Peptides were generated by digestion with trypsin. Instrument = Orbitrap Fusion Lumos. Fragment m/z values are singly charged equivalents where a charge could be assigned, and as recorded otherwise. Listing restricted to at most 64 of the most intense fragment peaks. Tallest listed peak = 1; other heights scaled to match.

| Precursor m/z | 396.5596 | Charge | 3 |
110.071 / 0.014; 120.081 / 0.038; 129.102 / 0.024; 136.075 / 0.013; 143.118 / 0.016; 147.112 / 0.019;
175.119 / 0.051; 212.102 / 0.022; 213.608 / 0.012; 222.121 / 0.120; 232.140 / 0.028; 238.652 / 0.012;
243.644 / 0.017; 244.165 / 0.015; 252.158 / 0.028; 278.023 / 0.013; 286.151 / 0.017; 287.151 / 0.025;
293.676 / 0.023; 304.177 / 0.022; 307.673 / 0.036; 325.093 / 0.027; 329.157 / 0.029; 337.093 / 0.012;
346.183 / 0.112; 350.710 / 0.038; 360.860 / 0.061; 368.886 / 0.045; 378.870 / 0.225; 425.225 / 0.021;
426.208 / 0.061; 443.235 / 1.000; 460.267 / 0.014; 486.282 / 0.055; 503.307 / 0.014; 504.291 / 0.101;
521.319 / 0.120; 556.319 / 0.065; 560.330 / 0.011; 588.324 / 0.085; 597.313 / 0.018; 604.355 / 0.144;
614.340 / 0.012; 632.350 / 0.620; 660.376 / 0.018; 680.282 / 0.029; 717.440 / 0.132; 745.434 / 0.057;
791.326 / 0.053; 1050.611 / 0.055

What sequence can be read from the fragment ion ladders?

The uncharged mass of the precursor at m/z 396.5596 (3+) is 1186.657 Da.

y series read C-terminus first; origin at water plus a proton (19.018):
y1 175.119: +156.101 = R
y2 232.140: +57.021 = G
y3 346.183: +114.043 = N
y4 443.235: +97.052 = P
y5 556.319: +113.084 = L/I
Going from the last y ion to the whole peptide (MH+): 631.35 = a stretch of undetermined residues

From the N-terminus, the b series, with one proton (1.007) as its origin:
b2 304.177: +303.170 = a gap that fits F + R (order open)
b4 504.291: +200.114 = a gap that fits L/I + S, or T + V (order open)
b5 632.350: +128.059 = Q
b6 745.434: +113.084 = L/I

What the steps support is <303.170><200.114>QLPNGR; they leave the rest open. I and L are not distinguished.

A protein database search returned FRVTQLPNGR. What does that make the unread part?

FR accounts for the 303.170 gap (calc. 303.170).
VT accounts for the 200.114 gap (calc. 200.116).
Whole peptide: calculated 1186.657 Da, measured 1186.657.

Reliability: high
Explained peaks:
imm F	120.08
y1	175.12
internal-PN	212.10
y4-NH3++	213.61
y4++	222.12
y2	232.14
b4-H2O++	243.64
b2-NH3	287.15
b2	304.18
b5-H2O++	307.67
y3-NH3	329.16
y3	346.18
y4-H2O	425.23
y4-NH3	426.21
y4	443.24
b4-H2O	486.28
b4	504.29
y5	556.32
a5	604.36
b5-H2O	614.34
b5	632.35
a6	717.44
b6	745.43